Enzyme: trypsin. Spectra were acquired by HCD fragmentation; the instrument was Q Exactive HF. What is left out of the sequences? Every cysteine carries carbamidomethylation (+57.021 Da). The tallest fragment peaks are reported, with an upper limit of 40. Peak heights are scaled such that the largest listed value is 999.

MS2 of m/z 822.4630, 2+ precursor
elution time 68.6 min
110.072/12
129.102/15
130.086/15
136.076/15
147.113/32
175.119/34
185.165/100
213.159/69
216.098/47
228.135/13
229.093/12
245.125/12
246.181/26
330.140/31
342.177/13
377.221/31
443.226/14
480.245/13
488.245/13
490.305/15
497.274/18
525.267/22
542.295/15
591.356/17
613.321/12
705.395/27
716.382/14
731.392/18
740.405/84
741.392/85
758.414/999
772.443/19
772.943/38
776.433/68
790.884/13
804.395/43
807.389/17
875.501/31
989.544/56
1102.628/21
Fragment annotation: y_1 = 147.113; y_2 = 246.181; y_3 = 377.221; y_4 = 490.305; y_5 = 591.356; y_6 = 705.395; y_7 = 776.433; y_8 = 875.501; y_9 = 989.544; y_10 = 1102.628; y_13^2 = 716.382; b_2 = 213.159; b_5 = 542.295; y_1-18 = 129.102; y_1-17 = 130.086; b_5-17 = 525.267; a_2 = 185.165; internal-TN = 216.098; internal-NL = 228.135; internal-NN = 229.093; internal-TNN = 330.140; internal-NNL = 342.177; internal-TNNL = 443.226
Putative peptide: IVTNNLNVANTLMVK (secure, 99%)
Monoisotopic mass: 1642.9076 Da
Precursor error: +2.3 ppm
Matched intensity: 33%
Precursor neutral mass: 1642.911 Da
Order taken from the database: I1-V2, T3-N5